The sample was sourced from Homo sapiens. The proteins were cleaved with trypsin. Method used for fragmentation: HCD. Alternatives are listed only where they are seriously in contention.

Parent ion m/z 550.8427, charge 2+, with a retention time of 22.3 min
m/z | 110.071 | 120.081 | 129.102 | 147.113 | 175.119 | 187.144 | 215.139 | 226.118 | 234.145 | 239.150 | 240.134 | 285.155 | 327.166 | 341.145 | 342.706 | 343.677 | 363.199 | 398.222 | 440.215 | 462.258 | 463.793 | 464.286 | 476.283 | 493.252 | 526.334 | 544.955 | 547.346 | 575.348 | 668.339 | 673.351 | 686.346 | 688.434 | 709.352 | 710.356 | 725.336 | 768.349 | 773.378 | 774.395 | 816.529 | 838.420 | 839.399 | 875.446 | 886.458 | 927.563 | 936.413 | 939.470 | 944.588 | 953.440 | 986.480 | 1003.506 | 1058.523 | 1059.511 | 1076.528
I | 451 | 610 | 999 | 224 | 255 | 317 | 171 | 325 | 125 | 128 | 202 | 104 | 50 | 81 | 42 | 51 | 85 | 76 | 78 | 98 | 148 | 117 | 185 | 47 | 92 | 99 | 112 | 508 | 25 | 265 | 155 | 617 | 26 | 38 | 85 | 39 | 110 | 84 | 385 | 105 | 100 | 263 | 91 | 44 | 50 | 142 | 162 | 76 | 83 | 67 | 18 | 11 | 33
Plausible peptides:
1) GVQKLVLTSR (0.99)
Chemical formula: C48H89N15O14; Calculated monoisotopic mass: 1099.6713 Da; Bonds covered: 7 of 9; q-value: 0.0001; Protein: Fatty acid synthase (FASN, P49327); Taxon: Homo sapiens; Precursor neutral mass: 1099.671 Da
Peak labels: 129.102 is a2, 175.119 is y1, 187.144 is int LT-CO, 215.139 is int LT, 285.155 is b3, 363.199 is y3, 464.286 is y8-NH3^2+, 476.283 is y4, 526.334 is b5, 575.348 is y5, 688.434 is y6, 816.529 is y7, 927.563 is y8-NH3, 944.588 is y8